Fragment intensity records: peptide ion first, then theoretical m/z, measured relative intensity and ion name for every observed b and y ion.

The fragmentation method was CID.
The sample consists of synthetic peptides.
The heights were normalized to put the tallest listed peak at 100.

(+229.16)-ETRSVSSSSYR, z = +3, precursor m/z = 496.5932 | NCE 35
175.119 20 <y1>;
308.684 18 <b3²⁺>;
338.182 10 <y2>;
343.659 6 <y6²⁺>;
352.200 6 <b4²⁺>;
359.213 28 <b1>;
401.735 2 <b5²⁺>;
425.214 8 <y3>;
436.709 2 <y8²⁺>;
445.251 4 <b6²⁺>;
460.260 6 <b2>;
488.767 4 <b7²⁺>;
512.246 12 <y4>;
514.760 2 <y9²⁺>;
532.283 8 <b8²⁺>;
565.283 100 <y10²⁺>;
575.799 34 <b9²⁺>;
599.278 20 <y5>;
657.330 36 <b10²⁺>;
686.310 42 <y6>;
785.379 12 <y7>;
872.411 12 <y8>;
1150.590 2 <b9>

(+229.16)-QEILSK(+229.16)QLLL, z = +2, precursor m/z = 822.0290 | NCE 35
358.270 5 <y3>;
486.329 1 <y4>;
487.271 11 <b2>;
579.368 10 <b6²⁺>;
600.355 9 <b3>;
643.398 40 <b7²⁺>;
699.940 78 <b8²⁺>;
713.440 9 <b4>;
756.482 100 <b9²⁺>;
800.472 5 <b5>;
843.586 3 <y5>;
930.619 10 <y6>;
1043.703 9 <y7>;
1156.787 7 <y8>;
1157.729 4 <b6>;
1285.829 6 <y9>

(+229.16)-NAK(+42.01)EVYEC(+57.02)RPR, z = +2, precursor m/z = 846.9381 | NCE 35
272.172 15 <y2>;
344.213 20 <b1>;
359.177 2 <y5²⁺>;
415.250 15 <b2>;
428.273 5 <y3>;
553.290 2 <b7²⁺>;
554.764 3 <y8²⁺>;
585.356 33 <b3>;
588.303 65 <y4>;
633.305 4 <b8²⁺>;
639.817 3 <y9²⁺>;
675.335 18 <y10²⁺>;
711.356 33 <b9²⁺>;
714.398 86 <b4>;
717.346 11 <y5>;
759.882 20 <b10²⁺>;
813.467 56 <b5>;
880.409 12 <y6>;
976.530 29 <b6>;
979.478 28 <y7>;
1105.573 100 <b7>;
1108.520 11 <y8>;
1265.603 6 <b8>;
1278.626 5 <y9>;
1349.663 5 <y10>;
1421.704 18 <b9>;
1518.757 9 <b10>

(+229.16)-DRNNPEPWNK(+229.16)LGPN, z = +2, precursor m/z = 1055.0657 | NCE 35
345.197 9 <b1>;
501.298 3 <b2>;
615.341 7 <b3>;
729.384 28 <b4>;
757.477 6 <y5>;
826.437 7 <b5>;
855.460 60 <b10²⁺>;
871.520 7 <y6>;
882.971 72 <y13²⁺>;
912.002 100 <b11²⁺>;
940.513 74 <b12²⁺>;
955.479 96 <b6>;
989.039 35 <b13²⁺>;
1154.652 43 <y8>;
1238.612 12 <b8>;
1352.654 10 <b9>;
1380.747 15 <y10>;
1494.790 3 <y11>;
1608.833 1 <y12>;
1709.912 1 <b10>;
1764.934 4 <y13>;
1880.018 3 <b12>